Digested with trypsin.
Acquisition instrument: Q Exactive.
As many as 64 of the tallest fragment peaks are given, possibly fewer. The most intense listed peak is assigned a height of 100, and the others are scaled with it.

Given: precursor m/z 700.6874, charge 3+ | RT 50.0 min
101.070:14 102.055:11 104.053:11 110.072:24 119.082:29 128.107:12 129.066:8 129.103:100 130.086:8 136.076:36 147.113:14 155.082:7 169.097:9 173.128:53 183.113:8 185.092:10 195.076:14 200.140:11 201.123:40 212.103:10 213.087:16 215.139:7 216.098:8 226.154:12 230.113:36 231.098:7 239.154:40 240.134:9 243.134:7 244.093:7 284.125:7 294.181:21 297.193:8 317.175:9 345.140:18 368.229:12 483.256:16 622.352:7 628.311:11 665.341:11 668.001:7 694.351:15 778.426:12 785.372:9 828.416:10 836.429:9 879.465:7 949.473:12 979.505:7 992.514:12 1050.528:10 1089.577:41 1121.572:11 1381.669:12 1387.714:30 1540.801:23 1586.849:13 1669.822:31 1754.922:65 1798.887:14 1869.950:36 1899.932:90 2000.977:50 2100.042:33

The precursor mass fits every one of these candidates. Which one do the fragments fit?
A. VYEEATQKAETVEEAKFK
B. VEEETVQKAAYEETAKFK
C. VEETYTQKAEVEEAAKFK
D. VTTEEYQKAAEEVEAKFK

D - VTTEEYQKAAEEVEAKFK.

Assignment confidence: near certain
Assignments:
129.103,y1-18
1899.932,y16
173.128,a2
2000.977,y17
201.123,b2
136.076,imm Y
2100.042,precursor
1540.801,y13
294.181,y2
101.070,imm Q
147.113,y1
1798.887,y15
102.055,imm E
1121.572,y10
1050.528,precursor^2+
183.113,b2-18
130.086,y1-17
622.352,y5
979.505,y8
Looks chimeric with: TQDPAKAPNSPDVLEIEFK, charge 3, m/z 700.36; its peaks: b2 230.113, b3 345.140, y9 1089.577, y12 1387.714, y14 1586.849, y16 1754.922, y17 1869.950